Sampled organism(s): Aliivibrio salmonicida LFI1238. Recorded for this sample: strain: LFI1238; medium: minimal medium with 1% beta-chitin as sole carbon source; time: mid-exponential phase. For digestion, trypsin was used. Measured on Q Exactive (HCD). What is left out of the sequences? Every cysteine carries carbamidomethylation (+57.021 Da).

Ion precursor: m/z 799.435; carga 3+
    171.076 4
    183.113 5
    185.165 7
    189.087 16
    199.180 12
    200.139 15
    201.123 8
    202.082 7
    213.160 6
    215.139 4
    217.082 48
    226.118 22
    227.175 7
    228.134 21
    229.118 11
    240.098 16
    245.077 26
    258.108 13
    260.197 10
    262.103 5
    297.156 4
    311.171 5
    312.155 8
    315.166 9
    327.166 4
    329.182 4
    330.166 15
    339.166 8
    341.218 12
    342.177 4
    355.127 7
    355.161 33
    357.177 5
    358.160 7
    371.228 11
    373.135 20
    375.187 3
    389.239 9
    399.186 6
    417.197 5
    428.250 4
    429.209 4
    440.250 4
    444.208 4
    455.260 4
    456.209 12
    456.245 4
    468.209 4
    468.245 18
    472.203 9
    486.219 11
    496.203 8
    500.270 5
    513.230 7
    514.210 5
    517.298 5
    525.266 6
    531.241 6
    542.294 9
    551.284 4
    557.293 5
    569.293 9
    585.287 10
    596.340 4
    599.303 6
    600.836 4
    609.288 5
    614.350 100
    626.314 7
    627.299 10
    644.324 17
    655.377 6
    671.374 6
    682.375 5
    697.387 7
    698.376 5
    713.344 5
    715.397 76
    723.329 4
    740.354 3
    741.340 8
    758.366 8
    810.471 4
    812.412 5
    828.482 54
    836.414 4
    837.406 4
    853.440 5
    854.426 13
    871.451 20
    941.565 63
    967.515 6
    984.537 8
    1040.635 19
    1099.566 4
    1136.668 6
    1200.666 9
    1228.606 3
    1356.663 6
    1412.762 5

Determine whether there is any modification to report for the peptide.
No modification to report.

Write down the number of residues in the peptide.
Its length is 21 residues.

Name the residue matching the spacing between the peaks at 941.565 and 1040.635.
A residue mass of 99.068, that of valine (V), matches the observed gap of 99.070.

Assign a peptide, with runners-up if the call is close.
SELSNINIIDEQVLITPQELK, 0.99

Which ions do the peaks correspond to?
* 614.350 = y(5)
* 715.397 = y(6)
* 941.565 = y(8)
* 828.482 = y(7)
* 217.082 = b(2)
* 355.161 = internal PQE
* 245.077 = internal DE
* 226.118 = internal PQ
* 228.134 = internal NI
* 871.451 = b(8)
* 373.135 = internal DEQ
* 1040.635 = y(9)
* 468.245 = internal PQEL
* 644.324 = b(6)
* 189.087 = a(2)
* 240.098 = internal EQ-H2O
* 200.139 = internal NI-CO
* 330.166 = b(3)
* 258.108 = internal EQ
* 854.426 = b(8)-NH3
* 199.180 = internal II-CO
* 456.209 = internal TPQE
* 341.218 = internal INI
* 229.118 = internal ID
* 371.228 = y(3)-H2O
* 486.219 = internal IDEQ
* 627.299 = b(6)-NH3
* 260.197 = y(2)
* 315.166 = internal LSN
* 389.239 = y(3)
* 472.203 = internal DEQV
* 984.537 = b(9)
* 312.155 = b(3)-H2O
* 758.366 = b(7)
* 741.340 = b(7)-NH3
* 339.166 = internal EQV-H2O
* 201.123 = internal LS
* 227.175 = internal II
* 513.230 = b(5)-H2O
* 185.165 = internal VL-CO
* 358.160 = internal IDE
* 697.387 = y(6)-H2O
* 626.314 = b(6)-H2O
* 202.082 = internal SN
* 355.127 = internal DEQ-H2O
* 531.241 = b(5)
* 1356.663 = b(12)
* 213.160 = internal VL
* 967.515 = b(9)-NH3
* 399.186 = b(4)-H2O
* 357.177 = internal EQV
* 183.113 = internal LS-H2O
* 1412.762 = y(12)
* 517.298 = y(4)
* 698.376 = y(6)-NH3
* 500.270 = y(4)-NH3
* 514.210 = b(5)-NH3
* 417.197 = b(4)
* 853.440 = b(8)-H2O
* 428.250 = internal LSNI
* 456.245 = internal NIID
* 342.177 = internal NIN
* 810.471 = y(7)-H2O
* 215.139 = internal IT
* 596.340 = y(5)-H2O
* 444.208 = internal ELSN
* 429.209 = internal SNIN
* 440.250 = internal ITPQ
* 1099.566 = b(10)
* 327.166 = internal TPQ
* 297.156 = internal LSN-H2O
* 455.260 = internal NINI
* 740.354 = b(7)-H2O
* 1228.606 = b(11)

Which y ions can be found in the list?
y2, y3, y4, y5, y6, y7, y8, y9 and y12.

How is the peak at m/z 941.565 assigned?
The signal at m/z 941.565 corresponds to y(8), namely the last 8 residues (LITPQELK), charge 1+.

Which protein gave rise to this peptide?
Phospho-2-dehydro-3-deoxyheptonate aldolase (aroF, B6EGC3), residues 4 to 24.

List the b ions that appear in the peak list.
b2, b3, b4, b5, b6, b7, b8, b9, b10, b11 and b12.